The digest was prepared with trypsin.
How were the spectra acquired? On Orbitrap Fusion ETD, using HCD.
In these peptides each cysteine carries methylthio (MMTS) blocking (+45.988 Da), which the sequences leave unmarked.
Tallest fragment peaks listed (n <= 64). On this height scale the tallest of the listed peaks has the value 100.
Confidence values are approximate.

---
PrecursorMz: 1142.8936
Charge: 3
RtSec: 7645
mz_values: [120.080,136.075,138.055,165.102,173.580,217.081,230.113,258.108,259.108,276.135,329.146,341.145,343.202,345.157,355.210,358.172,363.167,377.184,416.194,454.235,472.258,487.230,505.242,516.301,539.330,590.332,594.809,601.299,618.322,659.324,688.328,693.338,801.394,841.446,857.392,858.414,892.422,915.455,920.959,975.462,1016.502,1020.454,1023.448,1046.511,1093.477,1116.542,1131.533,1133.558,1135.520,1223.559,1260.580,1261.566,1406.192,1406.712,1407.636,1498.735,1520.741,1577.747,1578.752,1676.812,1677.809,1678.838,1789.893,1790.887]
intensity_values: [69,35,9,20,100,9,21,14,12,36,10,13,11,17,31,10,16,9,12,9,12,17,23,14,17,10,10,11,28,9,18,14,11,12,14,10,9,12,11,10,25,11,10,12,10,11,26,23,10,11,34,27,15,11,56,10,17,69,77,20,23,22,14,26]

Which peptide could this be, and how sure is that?
FQSAAIGALQEASEAYLVGLFEDTNLCAIHAK
Probability: 0.99

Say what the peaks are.
imm(F) 120.08 | imm(Y) 136.08 | int SE 217.08 | int SAA 230.11 | int QE 258.11 | b(2)-NH3 259.11 | b(2) 276.14 | int QEA 329.15 | b(3)-H2O 345.16 | y(3) 355.21 | int QSAA 358.17 | b(3) 363.17 | b(4)-H2O 416.19 | b(5)-H2O 487.23 | b(5) 505.24 | y(5) 539.33 | a(6) 590.33 | b(6)-NH3 601.30 | b(6) 618.32 | y(6) 688.33 | b(9)-H2O 841.45 | y(8) 915.46 | y(9) 1016.50 | y(10) 1131.53 | y(11) 1260.58 | y(12) 1407.64 | y(13) 1520.74 | y(14) 1577.75 | y(14) isotope 1578.75 | y(15) 1676.81 | y(15) isotope 1677.81 | y(16) 1789.89 | y(16) isotope 1790.89

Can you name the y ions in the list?
y3, y5, y6, y8, y9, y10, y11, y12, y13, y14, y15 and y16.

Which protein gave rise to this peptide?
Histone H3.3 (H3-3a, P84244), residues 85 to 116; the same sequence is also encoded elsewhere (other genes: 2).

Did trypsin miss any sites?
Zero.

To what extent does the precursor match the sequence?
The calculated m/z is 1142.8951, so the error is -1.3 ppm.